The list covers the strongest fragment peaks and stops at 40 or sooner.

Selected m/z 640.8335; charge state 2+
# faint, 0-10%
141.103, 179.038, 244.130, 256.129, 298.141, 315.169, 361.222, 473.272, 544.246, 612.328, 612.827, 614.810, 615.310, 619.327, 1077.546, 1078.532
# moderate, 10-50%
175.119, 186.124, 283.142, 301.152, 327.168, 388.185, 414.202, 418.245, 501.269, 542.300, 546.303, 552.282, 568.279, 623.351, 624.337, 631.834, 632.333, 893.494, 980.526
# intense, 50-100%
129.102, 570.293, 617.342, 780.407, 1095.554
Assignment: GKDSLYAQGK[Carboxymethyl]R (75%)
Fragment ions:
175.12,y1
361.22,y2
418.25,y3
546.30,y4
617.34,y5
780.41,y6
893.49,y7
980.53,y8
1095.55,y9
612.33,y10 2+
186.12,b2
301.15,b3
388.19,b4
501.27,b5
1077.55,y9-H2O
1078.53,y9-NH3
283.14,b3-H2O
473.27,a5
631.83,p-H2O 2+
632.33,p-NH3 2+
244.13,KD internal
612.83,y10 2+ isotope

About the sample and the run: This one is from Homo sapiens. Recorded for this sample: material: immortalized podocytes, streptavidin pulldown; treatment: BioID bait Cdc42; genotype: wild type. The digest was prepared with trypsin. The measurements were made on Orbitrap Fusion.